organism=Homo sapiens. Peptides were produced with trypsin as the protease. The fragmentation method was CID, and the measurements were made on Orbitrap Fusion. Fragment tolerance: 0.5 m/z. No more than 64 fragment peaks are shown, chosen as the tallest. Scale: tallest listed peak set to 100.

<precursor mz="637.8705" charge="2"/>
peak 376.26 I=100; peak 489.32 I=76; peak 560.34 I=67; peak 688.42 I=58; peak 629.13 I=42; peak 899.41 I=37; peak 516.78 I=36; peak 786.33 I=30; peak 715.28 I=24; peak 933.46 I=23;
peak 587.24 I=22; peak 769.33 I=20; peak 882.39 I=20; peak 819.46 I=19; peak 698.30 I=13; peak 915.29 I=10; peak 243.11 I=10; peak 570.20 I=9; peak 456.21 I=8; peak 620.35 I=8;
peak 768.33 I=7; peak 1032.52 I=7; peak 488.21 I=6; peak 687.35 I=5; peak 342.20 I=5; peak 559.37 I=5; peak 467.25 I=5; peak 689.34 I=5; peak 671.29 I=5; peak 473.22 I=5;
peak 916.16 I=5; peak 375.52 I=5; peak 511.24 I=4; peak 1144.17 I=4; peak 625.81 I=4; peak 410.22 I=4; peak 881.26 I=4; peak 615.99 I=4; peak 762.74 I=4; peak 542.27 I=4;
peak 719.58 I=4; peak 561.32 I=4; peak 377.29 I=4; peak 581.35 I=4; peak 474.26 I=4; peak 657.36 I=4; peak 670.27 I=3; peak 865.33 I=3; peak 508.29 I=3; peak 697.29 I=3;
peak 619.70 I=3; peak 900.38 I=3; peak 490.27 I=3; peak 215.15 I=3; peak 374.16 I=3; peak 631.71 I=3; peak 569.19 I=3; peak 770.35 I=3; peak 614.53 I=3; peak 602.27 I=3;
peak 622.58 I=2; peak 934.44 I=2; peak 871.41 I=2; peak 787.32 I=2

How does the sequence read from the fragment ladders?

The precursor has m/z 637.8705 and charge 2+, which gives a neutral mass of 1273.726 Da.

In the y series, reading runs from the C-terminus and begins at water plus a proton (19.018):
y1 376.26: +357.24 = K(+229.16)
y2 489.32: +113.06 = L/I
y3 560.34: +71.02 = A
y4 688.42: +128.08 = Q
y5 819.46: +131.04 = M
y6 933.46: +114.00 = N
y7 1032.52: +99.06 = V
From the last y ion up to MH+: 242.21 = possibly E + L/I, or N + Q

b ions in order from the N-terminus, measured from a proton (1.007):
b2 243.11: +242.10 = possibly E + L/I, or N + Q
b3 342.20: +99.09 = V
b4 456.21: +114.01 = N
b5 587.24: +131.03 = M
b6 715.28: +128.04 = Q
b7 786.33: +71.05 = A
b8 899.41: +113.08 = L/I
From the last b ion to the whole peptide (MH+ - H2O): 357.31 = K(+229.16)

Together the steps give [242.10 Da]VNMQALK[+229.1629], with each open stretch written as its mass. Leu and Ile weigh the same, so both are written L.

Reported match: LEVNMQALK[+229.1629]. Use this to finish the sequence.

242.10: LE, 242.127 by calculation
The whole peptide comes to 1273.727 Da, against 1273.726 measured.

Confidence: confident, 99%
Annotated peaks: y1 = 376.26; y2 = 489.32; y3 = 560.34; y4 = 688.42; y5 = 819.46; y5^2 = 410.22; y6 = 933.46; y6^2 = 467.25; y7 = 1032.52; y7^2 = 516.78; y8^2 = 581.35; b2 = 243.11; b3 = 342.20; b4 = 456.21; b5 = 587.24; b6 = 715.28; b7 = 786.33; b8 = 899.41; y3-H2O = 542.27; y4-NH3 = 671.29; b5-H2O = 569.19; b5-NH3 = 570.20; b6-H2O = 697.29; b6-NH3 = 698.30; b7-H2O = 768.33; b7-NH3 = 769.33; b8-NH3 = 882.39; a2 = 215.15; a6 = 687.35; a8 = 871.41; precursor-H2O^2 = 629.13; y1 isotope = 377.29; y2 isotope = 490.27; y3 isotope = 561.32; y4 isotope = 689.34; b7-NH3 isotope = 770.35; b7 isotope = 787.32; b8 isotope = 900.38; y6 isotope = 934.44